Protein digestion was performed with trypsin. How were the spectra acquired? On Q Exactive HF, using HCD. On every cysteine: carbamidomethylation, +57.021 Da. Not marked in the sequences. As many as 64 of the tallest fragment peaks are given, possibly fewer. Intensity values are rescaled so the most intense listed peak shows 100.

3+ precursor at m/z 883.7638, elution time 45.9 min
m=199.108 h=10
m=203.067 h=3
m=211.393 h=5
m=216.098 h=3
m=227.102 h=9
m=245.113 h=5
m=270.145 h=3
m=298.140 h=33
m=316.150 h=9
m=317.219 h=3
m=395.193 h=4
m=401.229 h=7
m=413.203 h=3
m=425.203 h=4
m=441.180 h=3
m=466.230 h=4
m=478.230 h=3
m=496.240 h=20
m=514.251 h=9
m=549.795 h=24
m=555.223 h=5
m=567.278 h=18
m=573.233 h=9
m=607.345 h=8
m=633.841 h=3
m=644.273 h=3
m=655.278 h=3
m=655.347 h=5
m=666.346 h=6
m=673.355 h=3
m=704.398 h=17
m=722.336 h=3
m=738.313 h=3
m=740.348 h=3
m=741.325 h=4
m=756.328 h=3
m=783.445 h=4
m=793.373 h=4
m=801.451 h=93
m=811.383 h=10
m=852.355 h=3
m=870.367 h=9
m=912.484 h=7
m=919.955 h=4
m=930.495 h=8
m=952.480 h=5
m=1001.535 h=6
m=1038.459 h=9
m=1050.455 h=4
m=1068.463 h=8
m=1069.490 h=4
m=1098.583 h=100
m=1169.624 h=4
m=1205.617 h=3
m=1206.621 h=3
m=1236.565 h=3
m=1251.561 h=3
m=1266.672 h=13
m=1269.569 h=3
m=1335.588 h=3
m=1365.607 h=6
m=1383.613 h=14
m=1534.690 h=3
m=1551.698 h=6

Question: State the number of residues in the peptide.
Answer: Number of residues: 25.

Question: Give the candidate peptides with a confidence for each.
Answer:
1) SDLPTPEAPEMTNPAPAEPPPTYVK	very strong, 99%

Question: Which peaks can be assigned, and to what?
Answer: 1098.583 -> y10 | 801.451 -> y7 | 298.140 -> b3-H2O | 549.795 -> y10++ | 496.240 -> b5-H2O | 704.398 -> y6 | 1383.613 -> b13 | 1266.672 -> y12 | 199.108 -> internal PT | 811.383 -> b8 | 514.251 -> b5 | 227.102 -> internal PE | 316.150 -> b3 | 573.233 -> internal PEMTN | 607.345 -> y5 | 930.495 -> y8 | 401.229 -> y7++ | 912.484 -> y8-H2O | 1001.535 -> y9 | 1551.698 -> b15 | 1365.607 -> b13-H2O | 655.347 -> internal PPPTYV | 793.373 -> b8-H2O | 919.955 -> y17++ | 466.230 -> internal PAPAE | 395.193 -> b4-H2O | 425.203 -> internal PTPE | 783.445 -> y7-H2O | 1169.624 -> y11 | 203.067 -> b2 | 1269.569 -> b12 | 722.336 -> b7-H2O | 216.098 -> internal TN | 633.841 -> y12++ | 655.278 -> internal PEAPEM | 740.348 -> b7 | 413.203 -> b4 | 1251.561 -> b12-H2O

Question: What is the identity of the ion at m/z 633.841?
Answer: m/z 633.841 corresponds to y12++, i.e. the last 12 residues (PAPAEPPPTYVK), charge 2+.

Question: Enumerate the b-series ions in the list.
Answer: b2, b3, b4, b5, b7, b8, b12, b13 and b15.

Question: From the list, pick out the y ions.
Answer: y5, y6, y7, y8, y9, y10, y11, y12 and y17.

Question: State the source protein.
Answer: Ssr0109 protein (ssr0109, P72574), residues 2 to 26.